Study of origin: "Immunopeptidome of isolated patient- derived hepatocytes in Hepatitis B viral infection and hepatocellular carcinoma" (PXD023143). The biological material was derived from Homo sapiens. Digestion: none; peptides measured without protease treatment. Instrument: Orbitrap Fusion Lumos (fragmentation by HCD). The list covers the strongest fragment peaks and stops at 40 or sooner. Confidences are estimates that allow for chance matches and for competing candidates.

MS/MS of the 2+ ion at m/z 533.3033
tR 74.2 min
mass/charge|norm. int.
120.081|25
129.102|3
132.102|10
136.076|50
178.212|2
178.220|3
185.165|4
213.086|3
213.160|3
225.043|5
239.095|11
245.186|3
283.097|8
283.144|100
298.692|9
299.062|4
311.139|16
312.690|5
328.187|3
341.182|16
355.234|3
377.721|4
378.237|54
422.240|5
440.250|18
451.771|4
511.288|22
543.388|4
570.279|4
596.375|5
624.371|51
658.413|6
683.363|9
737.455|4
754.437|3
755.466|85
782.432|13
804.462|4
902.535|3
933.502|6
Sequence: YFPDKVALL, high
Modifications: none
Elemental formula: C53H80N10O13
Monoisotopic mass: 1064.5906 Da
Error: +1.3 ppm
Bond coverage: 6 of 8
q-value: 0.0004
Protein: Transmembrane protein 41A (TMEM41A, Q96HV5)
Residues: 134-142
Species: Homo sapiens
Order not shown by the fragments: K5-A7
Labelled peaks:
283.144 a2
755.466 y7
378.237 y7^2
624.371 int PDKVAL
136.076 imm(Y)
120.081 imm(F)
511.288 int PDKVA
440.250 int PDKV
341.182 int PDK
311.139 b2
132.102 y1
658.413 y6
737.455 y7-18
451.771 y8^2
543.388 y5
245.186 y2
213.086 int PD
902.535 y8